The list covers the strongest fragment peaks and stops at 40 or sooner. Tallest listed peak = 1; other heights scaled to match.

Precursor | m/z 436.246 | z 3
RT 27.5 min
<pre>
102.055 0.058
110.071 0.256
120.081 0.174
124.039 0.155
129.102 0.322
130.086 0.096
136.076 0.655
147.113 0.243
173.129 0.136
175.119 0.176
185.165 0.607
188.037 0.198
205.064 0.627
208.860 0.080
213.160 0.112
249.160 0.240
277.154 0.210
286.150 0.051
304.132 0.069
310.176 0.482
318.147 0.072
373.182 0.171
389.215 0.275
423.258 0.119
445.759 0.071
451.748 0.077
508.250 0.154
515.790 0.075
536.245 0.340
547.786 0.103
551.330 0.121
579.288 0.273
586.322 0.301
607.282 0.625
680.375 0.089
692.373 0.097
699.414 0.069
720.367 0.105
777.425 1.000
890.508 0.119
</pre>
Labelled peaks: 102.055 immonium E; 120.081 immonium F; 175.119 y1; 185.165 a2; 213.160 b2; 304.132 int VGM[+15.9949]; 318.147 int GM[+15.9949]I; 389.215 y6(2+); 445.759 y7(2+); 515.790 y9-CH4SO(2+); 547.786 y9(2+); 551.330 y4; 680.375 y5; 777.425 y6; 890.508 y7
Potential peptides: {"LVGM[+15.9949]IPEFTKR": "99%"}
Mods: oxidation on M4; Theoretical neutral mass: 1305.7115 Da; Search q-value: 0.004; Protein match: Thioredoxin domain-containing protein (pdam_00009060, A0A3M6T9B1); Observed mass: 1305.716 Da; Order not shown by the fragments: L1-V2, G3-M4, F8-K10

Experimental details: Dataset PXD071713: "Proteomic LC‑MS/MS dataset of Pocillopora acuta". The sample material stems from Pocillopora acuta. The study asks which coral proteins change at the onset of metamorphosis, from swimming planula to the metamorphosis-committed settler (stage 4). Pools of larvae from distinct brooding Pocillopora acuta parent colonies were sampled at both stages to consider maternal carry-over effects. The protease here was trypsin. Recorded with HCD fragmentation (instrument: Q Exactive HF).